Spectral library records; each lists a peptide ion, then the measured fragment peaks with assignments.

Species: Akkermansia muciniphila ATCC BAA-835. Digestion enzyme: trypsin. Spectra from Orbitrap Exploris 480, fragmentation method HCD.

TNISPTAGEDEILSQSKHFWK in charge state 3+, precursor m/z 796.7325
113.03 5
129.07 8 internal AG
129.10 9 y1-H2O
136.08 16
171.08 4
172.07 5
175.12 4
181.06 4
188.10 6 a2
199.07 5 b2-NH3
199.11 4 internal PT
201.12 8 internal IS
216.10 100 b2
284.16 5
329.18 20 b3
333.19 11 y2
371.19 5
398.20 6 b4-H2O
399.19 13 b4-NH3
416.21 14 b4
456.21 4 internal PTAGE
480.26 8 y3
571.24 6 internal PTAGED
577.27 4
588.32 9
617.32 14 y4
658.34 12
658.66 7
678.33 6
700.27 4
713.40 4
790.76 5
791.08 5
793.35 12
813.35 4
832.45 7 y6
852.42 12 y14++
864.39 15
887.94 15 y15++
900.40 5
913.94 6
928.48 4
929.47 4
938.46 14 y16++
943.46 5
960.50 5 y7
968.56 5
977.99 9 y17-H2O++
980.51 4
986.99 98 y17++
995.45 4
1021.50 9 y18-H2O++
1027.45 9
1030.51 61 y18++
1044.55 4
1047.54 19 y8
1087.06 16 y19++
1088.03 5
1160.62 15 y9
1248.59 9
1273.71 5 y10
1361.68 6
1402.75 4 y11
1517.78 5 y12
Reliability: 99%

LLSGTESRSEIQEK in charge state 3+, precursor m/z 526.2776
100.08 9
102.06 3 imm(E)
104.05 5
110.06 3
110.07 4
120.08 3
127.09 3
129.10 18 y1-H2O
130.09 6 y1-NH3
136.08 4
145.10 13
147.11 18 y1
155.08 4
173.09 8
199.18 38 a2
201.12 6 internal LS
218.10 3
221.13 3
227.18 10 b2
240.13 6
246.09 3
258.15 6 y2-H2O
276.16 5 y2
278.15 7
339.20 8
353.19 3
387.19 3 y3-NH3
438.27 5
443.27 5
488.28 4
488.76 4 y8++
503.22 4
514.33 3
517.30 3 y4
531.73 3
588.25 5
588.75 9
603.80 3 y10++
613.37 14
614.37 18
618.29 3
632.31 9 y11++
645.29 6
666.82 8 y12-H2O++
675.35 4
675.83 100 y12++
680.82 4
694.30 4
702.81 11
705.37 3
713.44 4
723.37 4 y13-H2O++
732.37 21 y13++
753.33 7
792.41 3
806.40 10
810.40 3
820.35 3
834.36 7
867.37 4
868.37 5
947.44 9
1075.50 8
1204.54 6
Reliability: 99%